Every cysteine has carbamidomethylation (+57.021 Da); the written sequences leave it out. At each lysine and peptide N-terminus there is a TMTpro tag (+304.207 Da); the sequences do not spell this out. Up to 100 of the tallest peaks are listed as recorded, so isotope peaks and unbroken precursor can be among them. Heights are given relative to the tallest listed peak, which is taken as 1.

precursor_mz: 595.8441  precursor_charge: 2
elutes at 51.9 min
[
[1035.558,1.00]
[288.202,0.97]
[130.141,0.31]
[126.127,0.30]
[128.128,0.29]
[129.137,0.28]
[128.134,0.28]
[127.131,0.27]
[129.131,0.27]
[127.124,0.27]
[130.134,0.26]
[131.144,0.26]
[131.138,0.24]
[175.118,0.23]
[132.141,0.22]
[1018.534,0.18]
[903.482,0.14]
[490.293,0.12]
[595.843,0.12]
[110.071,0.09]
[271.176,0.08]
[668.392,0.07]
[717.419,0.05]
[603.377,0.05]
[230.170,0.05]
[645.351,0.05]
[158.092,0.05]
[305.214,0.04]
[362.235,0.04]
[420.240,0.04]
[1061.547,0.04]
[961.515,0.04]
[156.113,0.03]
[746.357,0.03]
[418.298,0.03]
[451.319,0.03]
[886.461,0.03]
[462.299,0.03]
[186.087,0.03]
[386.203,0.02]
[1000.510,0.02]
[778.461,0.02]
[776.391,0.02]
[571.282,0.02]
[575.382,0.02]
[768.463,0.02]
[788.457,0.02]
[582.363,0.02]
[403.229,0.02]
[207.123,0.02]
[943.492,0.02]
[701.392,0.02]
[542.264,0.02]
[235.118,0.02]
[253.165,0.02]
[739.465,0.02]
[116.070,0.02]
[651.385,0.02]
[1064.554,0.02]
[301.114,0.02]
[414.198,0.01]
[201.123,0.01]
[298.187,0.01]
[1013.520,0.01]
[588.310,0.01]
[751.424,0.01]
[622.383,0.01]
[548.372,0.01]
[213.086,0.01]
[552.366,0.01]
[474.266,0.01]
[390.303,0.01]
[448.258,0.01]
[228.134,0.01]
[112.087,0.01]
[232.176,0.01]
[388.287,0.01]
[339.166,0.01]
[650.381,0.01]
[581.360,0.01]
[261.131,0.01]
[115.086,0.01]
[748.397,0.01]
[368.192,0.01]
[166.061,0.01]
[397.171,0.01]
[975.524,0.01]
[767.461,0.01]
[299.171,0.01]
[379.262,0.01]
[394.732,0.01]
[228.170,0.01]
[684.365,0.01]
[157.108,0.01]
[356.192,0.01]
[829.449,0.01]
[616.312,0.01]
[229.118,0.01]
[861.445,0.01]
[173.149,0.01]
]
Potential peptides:
* GQLNADLR (0.99)
PTMs: only the fixed ones
Formula: C44[13C]7H88N14[15N]2O16
Calculated monoisotopic mass: 1189.6740 Da
Share of listed intensity explained: 71%
Cleavages seen: 7 of 7
Precursor neutral mass: 1189.674 Da
Explained peaks: 288.202 y2 | 130.141 tag reporter | 126.127 tag reporter | 128.128 tag reporter | 129.137 tag reporter | 128.134 tag reporter | 127.131 tag reporter | 129.131 tag reporter | 127.124 tag reporter | 130.134 tag reporter | 131.144 tag reporter | 131.138 tag reporter | 175.118 y1 | 132.141 tag reporter | 903.482 b6 | 490.293 b2 | 595.843 p(2+) | 271.176 y2-NH3 | 717.419 b4 | 603.377 b3 | 158.092 y1-NH3 | 305.214 tag ion | 362.235 b1 | 886.461 b6-NH3 | 462.299 a2 | 186.087 internal NA | 386.203 y3-NH3 | 571.282 y5-NH3 | 575.382 a3 | 788.457 b5 | 403.229 y3 | 701.392 y6 | 301.114 internal NAD | 414.198 internal LNAD | 201.123 internal DL-CO | 588.310 y5 | 474.266 y4 | 228.134 internal LN | 112.087 immonium R-NH3 | 299.171 internal LNA | 684.365 y6-NH3 | 157.108 y1-H2O | 356.192 internal QLN | 829.449 y7 | 229.118 internal DL

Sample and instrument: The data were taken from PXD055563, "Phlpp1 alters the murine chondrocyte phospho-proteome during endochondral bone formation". Species of origin: Mus musculus. Recorded for this sample: material: chondrocytes; extract: total protein (unenriched); fraction: 10. For digestion, trypsin was used. Spectrometer: Orbitrap Fusion Lumos.